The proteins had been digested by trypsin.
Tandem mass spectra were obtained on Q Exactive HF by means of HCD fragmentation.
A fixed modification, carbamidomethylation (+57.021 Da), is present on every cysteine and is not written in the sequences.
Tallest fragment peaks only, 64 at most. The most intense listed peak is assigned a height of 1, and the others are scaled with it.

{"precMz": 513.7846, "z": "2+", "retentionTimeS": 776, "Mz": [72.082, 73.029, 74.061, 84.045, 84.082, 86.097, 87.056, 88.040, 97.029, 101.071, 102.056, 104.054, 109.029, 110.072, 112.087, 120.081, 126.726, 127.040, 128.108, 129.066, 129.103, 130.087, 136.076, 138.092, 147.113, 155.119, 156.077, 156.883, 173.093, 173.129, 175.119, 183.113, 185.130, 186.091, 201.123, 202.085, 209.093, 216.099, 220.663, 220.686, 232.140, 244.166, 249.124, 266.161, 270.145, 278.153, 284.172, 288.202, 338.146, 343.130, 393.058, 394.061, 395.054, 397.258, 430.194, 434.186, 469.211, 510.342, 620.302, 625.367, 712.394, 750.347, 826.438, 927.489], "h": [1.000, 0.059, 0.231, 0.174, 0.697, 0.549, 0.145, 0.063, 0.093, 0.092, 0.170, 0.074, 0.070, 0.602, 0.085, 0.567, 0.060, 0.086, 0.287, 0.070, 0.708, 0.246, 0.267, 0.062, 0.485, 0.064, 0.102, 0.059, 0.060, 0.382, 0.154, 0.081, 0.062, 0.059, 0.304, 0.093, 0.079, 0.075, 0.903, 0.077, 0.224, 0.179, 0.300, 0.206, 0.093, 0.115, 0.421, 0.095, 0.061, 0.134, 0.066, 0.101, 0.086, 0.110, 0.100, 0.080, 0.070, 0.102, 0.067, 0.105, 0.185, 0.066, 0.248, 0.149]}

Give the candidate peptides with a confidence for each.
VTNSDIIHK
Posterior probability: 99%

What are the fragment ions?
mz,ion
147.113,y1
284.172,y2
397.258,y3
510.342,y4
625.367,y5
712.394,y6
826.438,y7
927.489,y8
201.123,b2
129.103,y1-H2O
130.087,y1-NH3
266.161,y2-H2O
183.113,b2-H2O
173.129,a2
430.194,int. NSDI
72.082,imm(V)
74.061,imm(T)
84.082,imm(K-NH3)
86.097,imm(L/I)
87.056,imm(N)
88.040,imm(D)
110.072,imm(H)

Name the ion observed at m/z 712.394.
m/z 712.394 corresponds to y6, i.e. the last 6 residues (SDIIHK), charge 1+.

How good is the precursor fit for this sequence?
The m/z should be 513.7826 in theory, so the error is +4.0 ppm.